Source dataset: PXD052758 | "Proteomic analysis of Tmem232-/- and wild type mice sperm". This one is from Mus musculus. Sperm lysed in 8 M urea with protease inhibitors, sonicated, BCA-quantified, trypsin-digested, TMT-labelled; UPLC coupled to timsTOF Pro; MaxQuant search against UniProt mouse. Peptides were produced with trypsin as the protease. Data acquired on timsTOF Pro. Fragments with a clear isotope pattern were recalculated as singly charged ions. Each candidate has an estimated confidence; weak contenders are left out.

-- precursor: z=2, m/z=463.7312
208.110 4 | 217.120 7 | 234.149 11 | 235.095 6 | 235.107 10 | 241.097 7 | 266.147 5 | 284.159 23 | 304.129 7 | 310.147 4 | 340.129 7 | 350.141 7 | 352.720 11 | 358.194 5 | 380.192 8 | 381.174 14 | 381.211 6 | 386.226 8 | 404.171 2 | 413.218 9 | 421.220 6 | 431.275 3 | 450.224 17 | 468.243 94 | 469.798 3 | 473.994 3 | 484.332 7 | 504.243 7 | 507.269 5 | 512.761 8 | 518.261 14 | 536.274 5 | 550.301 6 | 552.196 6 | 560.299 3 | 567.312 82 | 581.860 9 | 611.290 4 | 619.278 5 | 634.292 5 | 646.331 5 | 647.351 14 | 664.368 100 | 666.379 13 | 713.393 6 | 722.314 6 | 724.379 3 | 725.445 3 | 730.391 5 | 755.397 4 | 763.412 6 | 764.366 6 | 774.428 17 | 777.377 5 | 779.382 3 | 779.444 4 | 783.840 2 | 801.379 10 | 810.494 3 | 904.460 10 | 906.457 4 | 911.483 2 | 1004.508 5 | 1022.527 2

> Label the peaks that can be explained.
ion	m/z
y6	664.368
y4	468.243
y5	567.312
y5^2+	284.159
int PVSFS	518.261
a2	235.107
y2-17	217.120
y3	381.211
y7	779.382

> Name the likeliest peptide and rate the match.
FDPVSFSK
Est. probability: 0.99

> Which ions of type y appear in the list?
y3, y4, y5, y6 and y7.

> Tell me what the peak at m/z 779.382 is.
The m/z 779.382 peak is y7, meaning the last 7 residues (DPVSFSK), charge 1+.

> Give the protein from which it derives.
ADP/ATP translocase 4 (Slc25a31, Q3V132), residues 16 to 23.